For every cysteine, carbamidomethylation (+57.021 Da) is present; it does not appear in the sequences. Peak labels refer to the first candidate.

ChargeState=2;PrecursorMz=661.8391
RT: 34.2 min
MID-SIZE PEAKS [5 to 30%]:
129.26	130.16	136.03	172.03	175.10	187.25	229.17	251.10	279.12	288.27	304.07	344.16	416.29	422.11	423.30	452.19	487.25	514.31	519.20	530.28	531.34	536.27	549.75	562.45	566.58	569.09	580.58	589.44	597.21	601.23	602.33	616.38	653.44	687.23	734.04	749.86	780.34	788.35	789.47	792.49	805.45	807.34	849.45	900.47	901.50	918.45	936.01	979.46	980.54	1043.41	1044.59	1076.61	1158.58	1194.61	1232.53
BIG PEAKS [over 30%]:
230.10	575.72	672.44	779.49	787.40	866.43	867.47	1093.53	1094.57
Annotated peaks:
ion	m/z
y1	175.10
y2	288.27
y3	416.29
y4	487.25
y5	616.38
y6	779.49
y7	866.43
y8	979.46
y9	1093.53
b2	230.10
b3	344.16
Y immonium	136.03
y6 13C	780.34
y7 13C	867.47
y8 13C	980.54
y9 13C	1094.57
Sequence: TQNLSYEAQLR
Reliability: secure, 99%
Monoisotopic mass: 1321.6626 Da; Mass error: +0.8 ppm; Share of listed intensity explained: 47%; Bonds covered: 9 of 10; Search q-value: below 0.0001; Neutral mass: 1321.664 Da

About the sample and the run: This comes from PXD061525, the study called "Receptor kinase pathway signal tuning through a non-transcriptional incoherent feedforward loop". Organism: Arabidopsis thaliana. Experimental condition: treatment: CLE45 peptide; material: roots; dose: 20 nM; time: 3 h treatment; extract: anti-GFP immunoprecipitate, gel lane 15-250 kDa. Protease: trypsin. Data were collected on Orbitrap Fusion. MS2 resolution: low (0.5 m/z tolerance).